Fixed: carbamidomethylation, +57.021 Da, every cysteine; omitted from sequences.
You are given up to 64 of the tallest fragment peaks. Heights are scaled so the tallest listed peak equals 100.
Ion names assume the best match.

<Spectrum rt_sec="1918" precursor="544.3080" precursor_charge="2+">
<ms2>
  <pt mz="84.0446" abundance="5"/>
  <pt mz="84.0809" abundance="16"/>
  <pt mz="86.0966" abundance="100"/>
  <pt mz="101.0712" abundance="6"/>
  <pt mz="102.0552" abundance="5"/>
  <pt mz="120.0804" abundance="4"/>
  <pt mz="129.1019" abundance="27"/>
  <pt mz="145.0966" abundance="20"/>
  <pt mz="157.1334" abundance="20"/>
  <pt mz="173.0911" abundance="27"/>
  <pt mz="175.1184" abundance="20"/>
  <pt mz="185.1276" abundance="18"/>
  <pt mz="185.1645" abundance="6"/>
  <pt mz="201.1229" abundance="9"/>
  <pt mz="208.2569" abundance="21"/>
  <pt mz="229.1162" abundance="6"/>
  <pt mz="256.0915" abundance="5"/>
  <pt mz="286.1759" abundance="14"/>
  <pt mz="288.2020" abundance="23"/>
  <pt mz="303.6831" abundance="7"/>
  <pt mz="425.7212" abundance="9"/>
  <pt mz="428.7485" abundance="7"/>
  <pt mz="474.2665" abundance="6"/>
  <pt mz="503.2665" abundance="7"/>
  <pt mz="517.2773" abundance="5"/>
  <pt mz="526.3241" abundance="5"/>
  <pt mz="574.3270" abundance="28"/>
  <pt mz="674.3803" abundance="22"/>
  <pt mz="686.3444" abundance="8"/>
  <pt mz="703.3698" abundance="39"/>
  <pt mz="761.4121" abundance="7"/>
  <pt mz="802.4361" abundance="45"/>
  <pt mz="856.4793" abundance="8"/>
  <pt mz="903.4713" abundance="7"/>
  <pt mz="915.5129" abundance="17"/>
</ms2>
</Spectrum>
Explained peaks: 175.1184 y1 | 288.2020 y2 | 474.2665 y4 | 674.3803 y6 | 802.4361 y7 | 185.1276 b2 | 286.1759 b3 | 157.1334 a2 | 145.0966 internal AT-CO | 173.0911 internal AT | 201.1229 internal SL | 84.0446 immonium E-H2O | 86.0966 immonium L/I | 101.0712 immonium Q | 102.0552 immonium E
Top hit: IATQSLGELR
Confidence: 0.99
Other possibilities: none
Mods: none
Chemical formula: C46H82N14O16
Calculated mass: 1086.6033 Da
Backbone bonds with an ion: 6 of 9
Precursor neutral mass: 1086.601 Da
Order not shown by the fragments: I1-A2, S5-L6, G7-E8

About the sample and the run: Sample: Burkholderia sp. H5.7(2011). Sample conditions: strain: SRS-46; genome: SAMN08567954; material: cells; treatment: untreated (no uranium); dose: 0 µM uranium; time: 1 day; medium: 4 M medium with 0.04% yeast extract. Protease: trypsin. Note that the instrument was Q Exactive.